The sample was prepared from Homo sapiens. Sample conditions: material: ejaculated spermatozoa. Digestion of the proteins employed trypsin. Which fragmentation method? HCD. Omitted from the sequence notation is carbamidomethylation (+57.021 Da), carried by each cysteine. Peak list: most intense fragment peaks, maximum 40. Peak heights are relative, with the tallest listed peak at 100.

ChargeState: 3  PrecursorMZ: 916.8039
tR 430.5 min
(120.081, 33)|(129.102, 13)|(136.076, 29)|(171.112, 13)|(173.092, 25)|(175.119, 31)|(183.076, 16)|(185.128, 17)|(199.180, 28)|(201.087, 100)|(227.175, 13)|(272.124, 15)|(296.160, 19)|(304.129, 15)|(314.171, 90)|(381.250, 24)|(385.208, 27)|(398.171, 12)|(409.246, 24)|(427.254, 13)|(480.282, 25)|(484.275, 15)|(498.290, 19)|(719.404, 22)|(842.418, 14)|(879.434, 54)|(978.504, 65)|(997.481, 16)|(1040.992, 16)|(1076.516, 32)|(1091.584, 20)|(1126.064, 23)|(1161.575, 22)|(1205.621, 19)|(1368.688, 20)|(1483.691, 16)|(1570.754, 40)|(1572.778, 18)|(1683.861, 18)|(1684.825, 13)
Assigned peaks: 175.12: y1, 719.40: y6, 879.43: y7, 978.50: y8, 1091.58: y9, 1205.62: y10, 1368.69: y11, 1570.75: y13, 842.42: y14^2, 997.48: y16^2, 1040.99: y17^2, 1076.52: y18^2, 1126.06: y19^2, 1161.58: y20^2, 201.09: b2, 314.17: b3, 427.25: b4, 498.29: b5, 183.08: b2-18, 296.16: b3-18, 409.25: b4-18, 480.28: b5-18, 173.09: a2, 171.11: internal-AV, 185.13: internal-AL, 199.18: internal-LI-28, 227.18: internal-LI, 398.17: internal-SYF, 120.08: immonium F, 136.08: immonium Y
First choice: EALIAVASYFLSDYNIVCSSEIKR (near certain)
Mods: only the fixed ones
Bonds covered: 16 of 23
Protein: Dynein axonemal heavy chain 8 (DNAH8, Q96JB1)
Residues: 2984-3007
Protein's organism: Homo sapiens